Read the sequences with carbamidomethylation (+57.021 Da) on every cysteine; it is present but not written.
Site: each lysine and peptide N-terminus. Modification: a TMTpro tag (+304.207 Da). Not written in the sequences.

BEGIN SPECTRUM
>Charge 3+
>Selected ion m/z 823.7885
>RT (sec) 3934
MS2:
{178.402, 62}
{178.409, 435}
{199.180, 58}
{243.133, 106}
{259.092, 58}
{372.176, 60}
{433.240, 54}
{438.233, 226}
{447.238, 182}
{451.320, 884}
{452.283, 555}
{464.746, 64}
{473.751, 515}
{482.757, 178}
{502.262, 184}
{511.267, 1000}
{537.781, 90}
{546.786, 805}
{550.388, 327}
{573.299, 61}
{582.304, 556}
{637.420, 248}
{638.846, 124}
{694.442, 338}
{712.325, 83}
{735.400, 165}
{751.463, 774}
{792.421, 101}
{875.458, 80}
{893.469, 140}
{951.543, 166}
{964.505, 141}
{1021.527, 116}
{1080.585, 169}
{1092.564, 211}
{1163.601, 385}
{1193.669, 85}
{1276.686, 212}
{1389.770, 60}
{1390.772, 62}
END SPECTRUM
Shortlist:
* FPGEGTAGAALLEEAGGSVK (99%)
Modified residues: only the fixed ones; Error: +1.2 ppm; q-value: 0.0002; Neutral mass: 2468.344 Da
Fragment assignments: int. LE at 243.133, int. EE at 259.092, int. LEE at 372.176, y1 at 451.320, b1 at 452.283, y2 at 550.388, y3 at 637.420, y4 at 694.442, b4 at 735.400, y5 at 751.463, b5 at 792.421, b6-H2O at 875.458, b6 at 893.469, y7 at 951.543, b7 at 964.505, b8 at 1021.527, y8 at 1080.585, b9 at 1092.564, b10 at 1163.601, y9 at 1193.669, b11 at 1276.686, b12 at 1389.770, b12 isotope at 1390.772

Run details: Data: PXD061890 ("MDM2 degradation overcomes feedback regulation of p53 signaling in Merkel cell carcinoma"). Species of origin: Homo sapiens. Digestion was done with trypsin. Instrument: Orbitrap Fusion Lumos; fragmentation: HCD.